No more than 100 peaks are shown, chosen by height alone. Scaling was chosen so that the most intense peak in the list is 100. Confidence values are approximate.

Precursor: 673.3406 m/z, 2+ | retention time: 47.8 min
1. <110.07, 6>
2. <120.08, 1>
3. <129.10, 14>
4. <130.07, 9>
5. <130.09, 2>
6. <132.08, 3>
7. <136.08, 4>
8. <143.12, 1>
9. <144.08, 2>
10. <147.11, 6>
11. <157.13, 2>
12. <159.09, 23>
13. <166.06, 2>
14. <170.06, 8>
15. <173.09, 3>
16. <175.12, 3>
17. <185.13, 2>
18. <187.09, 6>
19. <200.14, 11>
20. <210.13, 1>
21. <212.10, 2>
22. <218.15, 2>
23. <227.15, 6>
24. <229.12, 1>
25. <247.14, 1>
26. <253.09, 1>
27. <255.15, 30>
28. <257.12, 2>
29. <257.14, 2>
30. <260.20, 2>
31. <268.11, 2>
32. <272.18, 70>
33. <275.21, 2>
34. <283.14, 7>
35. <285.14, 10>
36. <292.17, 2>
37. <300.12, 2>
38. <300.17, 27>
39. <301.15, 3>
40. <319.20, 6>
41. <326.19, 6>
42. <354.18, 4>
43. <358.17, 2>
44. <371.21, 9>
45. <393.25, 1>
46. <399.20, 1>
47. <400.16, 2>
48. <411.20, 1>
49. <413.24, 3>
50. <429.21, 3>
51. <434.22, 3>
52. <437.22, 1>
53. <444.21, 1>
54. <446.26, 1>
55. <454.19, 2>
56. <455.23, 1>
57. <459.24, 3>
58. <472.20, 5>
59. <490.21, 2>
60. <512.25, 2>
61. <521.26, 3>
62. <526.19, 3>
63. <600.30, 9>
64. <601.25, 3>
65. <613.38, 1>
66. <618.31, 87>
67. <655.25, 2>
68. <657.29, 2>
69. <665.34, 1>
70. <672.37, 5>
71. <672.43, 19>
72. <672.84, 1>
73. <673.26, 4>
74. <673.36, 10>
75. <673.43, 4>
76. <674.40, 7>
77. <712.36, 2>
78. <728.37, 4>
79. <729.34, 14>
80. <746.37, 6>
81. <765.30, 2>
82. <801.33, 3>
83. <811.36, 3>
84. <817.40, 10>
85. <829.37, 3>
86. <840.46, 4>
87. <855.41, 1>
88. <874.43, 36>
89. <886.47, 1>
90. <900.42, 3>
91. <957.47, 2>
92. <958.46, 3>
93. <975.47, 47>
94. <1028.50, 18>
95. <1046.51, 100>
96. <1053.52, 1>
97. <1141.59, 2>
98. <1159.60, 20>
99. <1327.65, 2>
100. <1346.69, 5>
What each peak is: 147.11 y1 +K, 218.15 y2 +A, 319.20 y3 +T, 434.22 y4 +D, 521.26 y5 +S, 618.31 y6 +P, 746.37 y7 +Q, 817.40 y8 +A, 874.43 y9 +G, 975.47 y10 +T, 1046.51 y11 +A, 1159.60 y12 +L, 300.17 b2 +WL, 371.21 b3 +A, 728.37 b7, 129.10 y1-H2O, 130.09 y1-NH3, 729.34 y7-NH3, 957.47 y10-H2O, 1028.50 y11-H2O, 1141.59 y12-H2O, 272.18 a2, 157.13 internal LA-CO, 173.09 internal AT, 185.13 internal LA, 257.12 internal GAQ, 300.12 internal PSD, 301.15 internal ATGA, 358.17 internal TGAQ, 472.20 internal PSDTA, 159.09 immonium W
Peptide candidates:
- WLATGAQPSDTAK, very strong, 99%
Formula: C59H92N16O20
Calculated monoisotopic mass: 1344.6674 Da
Bonds covered: 12 of 12
Observed mass: 1344.667 Da
Order taken from the database: none

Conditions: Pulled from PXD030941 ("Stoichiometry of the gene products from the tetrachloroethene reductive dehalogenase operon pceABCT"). Peptides were generated by digestion with trypsin. The mass spectrometer used for acquisition was Orbitrap Exploris 480.